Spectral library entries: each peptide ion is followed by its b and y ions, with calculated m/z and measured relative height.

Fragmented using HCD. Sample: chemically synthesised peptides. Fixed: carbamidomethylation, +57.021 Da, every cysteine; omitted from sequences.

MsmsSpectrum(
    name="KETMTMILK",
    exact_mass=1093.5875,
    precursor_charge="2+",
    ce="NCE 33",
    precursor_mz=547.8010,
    mass_to_charge=np.array([147.11,258.14,260.20,296.14,373.28,418.21,591.28,605.37,722.32,736.41,835.41,837.46,948.49,966.50]),
    intensity=np.array([0.599,0.062,0.236,0.088,0.055,0.100,0.044,0.042,0.103,1.000,0.100,0.255,0.049,0.228]),
    assignment=["y_1","b_2","y_2","b_5^2","y_3","b_7^2","b_5","y_5","b_6","y_6","b_7","y_7","b_8","y_8"]
)

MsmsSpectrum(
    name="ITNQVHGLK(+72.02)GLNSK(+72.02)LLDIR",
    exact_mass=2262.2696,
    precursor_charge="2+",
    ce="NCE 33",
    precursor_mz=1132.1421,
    mass_to_charge=np.array([175.12,215.14,288.20,329.18,403.23,457.24,516.31,556.31,629.40,693.37,750.39,829.51,854.49,863.47,904.03,916.55,1025.08,1030.59,1063.59,1075.60,1120.61,1143.67,1200.69,1400.81,1513.89,1570.92,1707.98,1807.04,1976.08]),
    intensity=np.array([0.184,0.051,1.000,0.050,0.091,0.228,0.060,0.093,0.058,0.176,0.145,0.045,0.309,0.118,0.041,0.063,0.037,0.076,0.112,0.055,0.044,0.068,0.348,0.263,0.112,0.511,0.264,0.047,0.068]),
    assignment=["y_1","b_2","y_2","b_3","y_3","b_4","y_4","b_5","y_5","b_6","b_7","y_6","y_14^2","b_8","y_15^2","y_7","y_17^2","y_8","b_9","y_18^2","b_10","y_9","y_10","y_11","y_12","y_13","y_14","y_15","b_17"]
)

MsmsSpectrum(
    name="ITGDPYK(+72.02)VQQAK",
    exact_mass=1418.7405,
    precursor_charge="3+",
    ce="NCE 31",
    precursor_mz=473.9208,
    mass_to_charge=np.array([147.11,215.14,218.15,287.17,346.21,387.19,387.23,424.21,468.76,484.24,517.29,573.34,601.81,637.32,647.30,773.45,936.51,946.49,1033.57,1074.55]),
    intensity=np.array([0.596,0.348,0.170,0.090,0.243,0.316,0.078,0.147,0.022,0.322,0.512,1.000,0.013,0.006,0.227,0.493,0.091,0.019,0.124,0.011]),
    assignment=["y_1","b_2","y_2","y_5^2","y_3","b_4","y_6^2","b_7^2","y_7^2","b_5","y_8^2","y_5","b_10^2","b_11^2","b_6","y_6","y_7","b_8","y_8","b_9"]
)

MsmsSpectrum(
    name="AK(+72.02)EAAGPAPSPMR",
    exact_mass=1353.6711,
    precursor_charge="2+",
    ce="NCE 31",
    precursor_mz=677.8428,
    mass_to_charge=np.array([175.12,272.16,401.20,472.24,490.24,543.28,587.30,600.30,697.35,755.39,812.41,883.45,954.48,1083.53]),
    intensity=np.array([1.000,0.560,0.329,0.155,0.030,0.132,0.609,0.053,0.033,0.430,0.665,0.201,0.402,0.548]),
    assignment=["y_1","b_2","b_3","b_4","y_4","b_5","y_5","b_6","b_7","y_7","y_8","y_9","y_10","y_11"]
)

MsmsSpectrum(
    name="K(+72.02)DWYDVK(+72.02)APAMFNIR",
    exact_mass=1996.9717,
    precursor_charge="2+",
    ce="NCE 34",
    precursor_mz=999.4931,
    mass_to_charge=np.array([175.12,288.20,316.15,402.25,502.23,549.31,665.29,680.35,751.39,780.32,848.44,879.39,919.48,1119.60,1218.67,1333.69,1496.76,1682.84,1797.86]),
    intensity=np.array([0.165,0.053,0.534,0.066,0.493,0.088,0.061,0.059,0.041,0.094,1.000,0.040,0.747,0.711,0.333,0.425,0.205,0.047,0.024]),
    assignment=["y_1","y_2","b_2","y_3","b_3","y_4","b_4","y_5","y_6","b_5","y_7","b_6","y_8","y_9","y_10","y_11","y_12","y_13","y_14"]
)

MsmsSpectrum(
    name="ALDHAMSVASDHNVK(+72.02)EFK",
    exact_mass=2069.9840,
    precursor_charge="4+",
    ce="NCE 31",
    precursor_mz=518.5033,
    mass_to_charge=np.array([147.11,185.13,294.18,416.21,423.22,437.21,449.23,478.24,487.26,508.25,544.77,550.26,588.29,591.29,593.28,623.34,623.81,629.63,673.34,716.86,722.41,726.32,817.90,825.39,836.45,973.51,1088.54,1175.57,1246.61]),
    intensity=np.array([0.622,0.182,0.286,0.125,0.071,0.092,0.038,0.089,0.167,0.174,0.008,0.045,0.288,0.218,0.066,0.123,1.000,0.252,0.052,0.037,0.205,0.271,0.167,0.045,0.130,0.084,0.058,0.033,0.056]),
    assignment=["y_1","b_2","y_2","y_10^3","y_3","b_4","y_11^3","y_12^3","y_7^2","b_5","y_8^2","b_15^3","y_9^2","y_15^3","b_16^3","y_4","y_10^2","y_16^3","y_11^2","y_12^2","y_5","b_7","y_14^2","b_8","y_6","y_7","y_8","y_9","y_10"]
)

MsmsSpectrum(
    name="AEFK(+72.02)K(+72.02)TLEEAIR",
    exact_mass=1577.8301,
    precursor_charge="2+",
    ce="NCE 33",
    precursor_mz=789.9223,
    mass_to_charge=np.array([175.12,201.09,288.20,348.16,359.24,488.28,516.29,548.27,616.35,617.33,689.88,730.41,748.39,831.46,849.44,1031.57,1231.69,1378.76]),
    intensity=np.array([0.193,0.202,0.053,0.053,0.132,0.153,0.009,0.057,0.081,0.189,0.022,0.266,0.018,0.899,0.009,1.000,0.266,0.163]),
    assignment=["y_1","b_2","y_2","b_3","y_3","y_4","y_8^2","b_4","y_9^2","y_5","y_10^2","y_6","b_5","y_7","b_6","y_8","y_9","y_10"]
)

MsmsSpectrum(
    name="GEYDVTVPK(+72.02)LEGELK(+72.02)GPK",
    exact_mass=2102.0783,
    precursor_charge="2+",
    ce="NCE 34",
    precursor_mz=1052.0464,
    mass_to_charge=np.array([147.11,187.07,244.17,301.19,350.13,465.16,501.30,564.23,614.39,665.28,670.38,800.45,929.49,1042.58,1339.75,1438.82,1539.86]),
    intensity=np.array([0.050,0.130,0.036,0.088,0.080,0.152,0.141,0.072,0.105,0.062,0.101,0.133,0.103,0.122,1.000,0.075,0.083]),
    assignment=["y_1","b_2","y_2","y_3","b_3","b_4","y_4","b_5","y_5","b_6","y_11^2","y_7","y_8","y_9","y_11","y_12","y_13"]
)

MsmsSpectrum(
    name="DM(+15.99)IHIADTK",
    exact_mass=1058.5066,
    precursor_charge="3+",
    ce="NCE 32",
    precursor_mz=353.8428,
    mass_to_charge=np.array([147.11,182.10,217.62,248.16,257.11,263.07,274.16,342.69,349.17,363.19,376.15,399.23,406.68,434.22,457.21,472.75,513.21,547.31,626.30,684.37,697.33,812.36]),
    intensity=np.array([0.516,0.008,0.027,1.000,0.007,0.104,0.094,0.206,0.020,0.171,0.008,0.092,0.020,0.298,0.026,0.062,0.085,0.157,0.010,0.039,0.039,0.004]),
    assignment=["y_1","y_3^2","y_4^2","y_2","b_4^2","b_2","y_5^2","y_6^2","b_6^2","y_3","b_3","y_7^2","b_7^2","y_4","b_8^2","y_8^2","b_4","y_5","b_5","y_6","b_6","b_7"]
)

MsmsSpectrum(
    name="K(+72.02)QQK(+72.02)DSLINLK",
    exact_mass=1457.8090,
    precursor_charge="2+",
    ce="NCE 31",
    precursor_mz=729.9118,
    mass_to_charge=np.array([147.11,260.20,329.18,374.24,430.21,457.24,487.32,600.41,629.85,687.44,772.38,802.47,859.42,972.50,1002.58,1085.58,1130.64,1199.63,1258.70]),
    intensity=np.array([0.180,0.067,0.191,0.115,0.048,0.022,0.047,0.010,0.011,1.000,0.007,0.083,0.029,0.020,0.053,0.006,0.073,0.007,0.025]),
    assignment=["y_1","y_2","b_2","y_3","b_6^2","b_3","y_4","y_5","y_10^2","y_6","b_5","y_7","b_6","b_7","y_8","b_8","y_9","b_9","y_10"]
)